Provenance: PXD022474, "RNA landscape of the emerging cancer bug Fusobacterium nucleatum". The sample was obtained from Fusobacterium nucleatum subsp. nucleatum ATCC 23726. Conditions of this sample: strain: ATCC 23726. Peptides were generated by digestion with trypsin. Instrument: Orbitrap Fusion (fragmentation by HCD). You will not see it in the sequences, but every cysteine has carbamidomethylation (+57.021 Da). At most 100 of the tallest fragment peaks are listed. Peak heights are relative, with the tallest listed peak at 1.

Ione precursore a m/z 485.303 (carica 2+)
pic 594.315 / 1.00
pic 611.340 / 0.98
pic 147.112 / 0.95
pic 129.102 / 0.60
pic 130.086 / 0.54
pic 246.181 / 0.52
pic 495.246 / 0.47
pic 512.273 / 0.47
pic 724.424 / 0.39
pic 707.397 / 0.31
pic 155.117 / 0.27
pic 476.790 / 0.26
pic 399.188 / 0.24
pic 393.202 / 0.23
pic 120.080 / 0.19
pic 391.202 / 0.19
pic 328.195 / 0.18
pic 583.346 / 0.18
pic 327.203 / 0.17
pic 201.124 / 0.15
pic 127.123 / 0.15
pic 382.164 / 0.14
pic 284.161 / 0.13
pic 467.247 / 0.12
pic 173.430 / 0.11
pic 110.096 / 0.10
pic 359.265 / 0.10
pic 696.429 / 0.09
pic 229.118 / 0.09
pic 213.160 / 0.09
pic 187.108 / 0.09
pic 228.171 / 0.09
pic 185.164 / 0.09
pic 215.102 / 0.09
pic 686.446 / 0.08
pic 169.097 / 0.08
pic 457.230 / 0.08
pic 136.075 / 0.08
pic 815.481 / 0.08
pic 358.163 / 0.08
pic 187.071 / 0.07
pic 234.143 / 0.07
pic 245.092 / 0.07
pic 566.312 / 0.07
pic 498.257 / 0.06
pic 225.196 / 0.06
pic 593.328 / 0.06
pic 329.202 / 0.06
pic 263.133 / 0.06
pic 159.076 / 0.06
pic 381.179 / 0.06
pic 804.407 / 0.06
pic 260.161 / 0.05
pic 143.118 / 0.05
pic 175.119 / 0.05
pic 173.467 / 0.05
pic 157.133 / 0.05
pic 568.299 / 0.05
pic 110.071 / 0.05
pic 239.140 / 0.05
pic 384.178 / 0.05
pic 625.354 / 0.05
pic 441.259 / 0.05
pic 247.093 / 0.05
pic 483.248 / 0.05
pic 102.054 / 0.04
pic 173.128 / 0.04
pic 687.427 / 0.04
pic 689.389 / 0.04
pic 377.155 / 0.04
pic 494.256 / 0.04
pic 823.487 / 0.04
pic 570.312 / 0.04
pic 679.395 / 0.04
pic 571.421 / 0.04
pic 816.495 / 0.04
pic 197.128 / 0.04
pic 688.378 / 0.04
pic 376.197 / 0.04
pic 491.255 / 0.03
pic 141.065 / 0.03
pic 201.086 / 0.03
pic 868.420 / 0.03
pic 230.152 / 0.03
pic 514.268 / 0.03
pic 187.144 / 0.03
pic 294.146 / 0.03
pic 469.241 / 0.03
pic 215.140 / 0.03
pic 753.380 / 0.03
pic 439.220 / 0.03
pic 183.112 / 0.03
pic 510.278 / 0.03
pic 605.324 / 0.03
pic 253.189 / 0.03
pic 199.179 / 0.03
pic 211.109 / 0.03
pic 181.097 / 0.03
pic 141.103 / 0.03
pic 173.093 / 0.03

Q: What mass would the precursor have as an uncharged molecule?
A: 968.591 Da = 2 × (m/z − 1.00728).

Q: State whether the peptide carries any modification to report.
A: Yes, an acetaldehyde adduct on the N-terminus.

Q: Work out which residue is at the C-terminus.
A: Lysine (K)

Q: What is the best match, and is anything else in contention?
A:
* [+26.0157]-KEDIVIVK 0.90

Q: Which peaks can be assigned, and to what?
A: y1 at 147.112 | y2 at 246.181 | y3 at 359.265 | y5 at 571.421 | y6 at 686.446 | y7 at 815.481 | b1 at 155.117 | b2 at 284.161 | b3 at 399.188 | b4 at 512.273 | b5 at 611.340 | b6 at 724.424 | b7 at 823.487 | y1-H2O at 129.102 | y1-NH3 at 130.086 | y2-H2O at 228.171 | b3-H2O at 381.179 | b3-NH3 at 382.164 | b4-H2O at 494.256 | b4-NH3 at 495.246 | b5-H2O at 593.328 | b5-NH3 at 594.315 | b6-NH3 at 707.397 | a1 at 127.123 | a5 at 583.346 | a6 at 696.429 | prec-NH3(2+) at 476.790 | internal-IV-CO at 185.164 | internal-DI-CO at 201.124 | internal-IV at 213.160 | internal-DI at 229.118 | internal-EDI at 358.163 | internal-EDIV at 457.230 | imm(E) at 102.054

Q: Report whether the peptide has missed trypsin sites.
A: missed=1; after K1.

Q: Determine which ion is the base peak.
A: m/z 594.315 is due to b5-NH3, that is, the first 5 residues (KEDIV), charge 1+ after loss of ammonia.